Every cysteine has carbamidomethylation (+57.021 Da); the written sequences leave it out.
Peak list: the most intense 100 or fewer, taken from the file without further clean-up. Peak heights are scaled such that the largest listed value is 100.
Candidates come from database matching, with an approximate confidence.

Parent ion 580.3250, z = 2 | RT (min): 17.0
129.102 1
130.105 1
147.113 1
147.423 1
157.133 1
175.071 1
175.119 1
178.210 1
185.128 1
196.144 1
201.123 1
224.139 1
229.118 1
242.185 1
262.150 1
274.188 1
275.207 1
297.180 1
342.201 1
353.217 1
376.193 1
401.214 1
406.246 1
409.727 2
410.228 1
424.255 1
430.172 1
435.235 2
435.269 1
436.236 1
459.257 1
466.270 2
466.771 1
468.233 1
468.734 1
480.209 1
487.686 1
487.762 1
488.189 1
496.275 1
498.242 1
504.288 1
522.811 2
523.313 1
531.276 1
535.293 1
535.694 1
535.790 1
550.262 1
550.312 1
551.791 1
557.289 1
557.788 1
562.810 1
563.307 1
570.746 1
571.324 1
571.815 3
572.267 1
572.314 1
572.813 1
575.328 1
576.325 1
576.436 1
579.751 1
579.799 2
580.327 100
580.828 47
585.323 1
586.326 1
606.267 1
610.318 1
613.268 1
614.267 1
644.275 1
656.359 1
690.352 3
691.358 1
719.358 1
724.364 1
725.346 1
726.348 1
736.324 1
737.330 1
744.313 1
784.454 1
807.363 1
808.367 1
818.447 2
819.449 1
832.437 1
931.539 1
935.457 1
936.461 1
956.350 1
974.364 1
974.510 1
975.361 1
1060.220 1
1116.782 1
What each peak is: y1 +R = 175.119, y2 +S = 262.150, y3 +N = 376.193, y4 +K = 504.288, y5 +A = 575.328, y6 +D = 690.352, y7 +K = 818.447, y7++ = 409.727, y8 +I = 931.539, y8++ = 466.270, y9++ +L = 522.811, b2 +DL = 229.118, b3 +I = 342.201, b5 +KD = 585.323, b6 +A = 656.359, b7 +K = 784.454, y7-NH3++ = 401.214, a2 = 201.123, parent-H2O++ = 571.324, parent-NH3++ = 571.815, parent++ = 580.327, int. IK = 242.185, y7++ isotope = 410.228, y8++ isotope = 466.771, y9++ isotope = 523.313, parent-NH3++ isotope = 572.314, parent-NH3++ 2nd isotope = 572.813, parent++ isotope = 580.828, b5 isotope = 586.326, y6 isotope = 691.358, y7 isotope = 819.449
Possible sequences:
1. DLIKDAKNSR: 0.99
PTMs: none; Monoisotopic mass: 1158.6357 Da; Precursor error: -0.2 ppm; Intensity explained: 89%; Measured neutral mass: 1158.635 Da; Residues whose order the peaks leave open: none

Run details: The sample: run type: standard. Fragmented using HCD. The peptides are synthetic standards.